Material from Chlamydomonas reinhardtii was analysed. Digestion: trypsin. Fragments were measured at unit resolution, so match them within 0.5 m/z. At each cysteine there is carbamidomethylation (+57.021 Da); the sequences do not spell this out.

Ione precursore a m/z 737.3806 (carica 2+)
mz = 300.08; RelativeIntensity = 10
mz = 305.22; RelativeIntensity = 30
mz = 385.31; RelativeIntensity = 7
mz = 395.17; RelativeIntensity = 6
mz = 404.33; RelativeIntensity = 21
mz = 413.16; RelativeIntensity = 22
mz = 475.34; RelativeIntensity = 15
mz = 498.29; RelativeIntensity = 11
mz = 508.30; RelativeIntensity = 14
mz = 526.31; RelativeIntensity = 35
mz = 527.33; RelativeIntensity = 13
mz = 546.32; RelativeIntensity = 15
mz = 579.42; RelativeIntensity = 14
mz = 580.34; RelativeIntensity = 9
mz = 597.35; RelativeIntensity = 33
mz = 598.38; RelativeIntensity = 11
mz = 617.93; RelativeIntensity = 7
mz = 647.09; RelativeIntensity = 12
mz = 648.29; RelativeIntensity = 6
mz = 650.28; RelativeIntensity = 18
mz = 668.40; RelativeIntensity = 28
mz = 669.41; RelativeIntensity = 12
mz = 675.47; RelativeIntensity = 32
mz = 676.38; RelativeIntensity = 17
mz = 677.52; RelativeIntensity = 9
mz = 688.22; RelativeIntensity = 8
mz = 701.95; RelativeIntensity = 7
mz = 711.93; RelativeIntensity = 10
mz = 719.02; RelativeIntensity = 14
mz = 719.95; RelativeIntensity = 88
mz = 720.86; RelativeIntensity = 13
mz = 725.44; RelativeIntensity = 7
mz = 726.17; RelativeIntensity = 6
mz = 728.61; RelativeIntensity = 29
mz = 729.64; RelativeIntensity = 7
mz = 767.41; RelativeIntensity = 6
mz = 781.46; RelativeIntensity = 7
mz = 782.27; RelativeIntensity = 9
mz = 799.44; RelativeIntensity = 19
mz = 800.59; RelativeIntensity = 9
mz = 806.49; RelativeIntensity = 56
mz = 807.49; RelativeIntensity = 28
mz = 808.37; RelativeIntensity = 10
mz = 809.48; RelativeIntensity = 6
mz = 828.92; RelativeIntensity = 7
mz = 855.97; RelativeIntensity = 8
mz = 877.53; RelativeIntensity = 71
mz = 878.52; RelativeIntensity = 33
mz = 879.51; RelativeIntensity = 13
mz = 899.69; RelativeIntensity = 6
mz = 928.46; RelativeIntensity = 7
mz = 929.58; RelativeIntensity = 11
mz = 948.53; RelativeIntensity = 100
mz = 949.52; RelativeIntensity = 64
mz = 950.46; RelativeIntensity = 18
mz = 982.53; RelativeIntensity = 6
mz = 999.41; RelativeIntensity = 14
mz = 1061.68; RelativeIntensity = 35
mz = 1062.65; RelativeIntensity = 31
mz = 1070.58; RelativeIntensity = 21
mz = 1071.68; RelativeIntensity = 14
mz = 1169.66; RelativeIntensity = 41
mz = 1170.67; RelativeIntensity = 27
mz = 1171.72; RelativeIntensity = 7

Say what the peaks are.
m/z 305.22: y3 +SAK
m/z 404.33: y4 +V
m/z 475.34: y5 +A
m/z 546.32: y6 +A
m/z 675.47: y7 +E
m/z 806.49: y8 +M
m/z 877.53: y9 +A
m/z 948.53: y10 +A
m/z 1061.68: y11 +L
m/z 300.08: b3 +SPD
m/z 413.16: b4 +L
m/z 526.31: b5 +L
m/z 597.35: b6 +A
m/z 668.40: b7 +A
m/z 799.44: b8 +M
m/z 928.46: b9 +E
m/z 999.41: b10 +A
m/z 1070.58: b11 +A
m/z 1169.66: b12 +V
m/z 395.17: b4-H2O
m/z 508.30: b5-H2O
m/z 579.42: b6-H2O
m/z 781.46: b8-H2O
m/z 982.53: b10-NH3
m/z 385.31: a4
m/z 498.29: a5
m/z 728.61: prec-H2O++
m/z 527.33: b5 isotope
m/z 598.38: b6 isotope
m/z 669.41: b7 isotope
m/z 676.38: y7 isotope
m/z 800.59: b8 isotope
m/z 807.49: y8 isotope
m/z 878.52: y9 isotope
m/z 949.52: y10 isotope
m/z 1071.68: b11 isotope
m/z 1170.67: b12 isotope

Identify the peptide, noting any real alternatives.
SPDLLAAMEAAVSAK
ID confidence: 99%

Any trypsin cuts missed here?
No missed sites.

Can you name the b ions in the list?
b3, b4, b5, b6, b7, b8, b9, b10, b11 and b12.

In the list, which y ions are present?
y3, y4, y5, y6, y7, y8, y9, y10 and y11.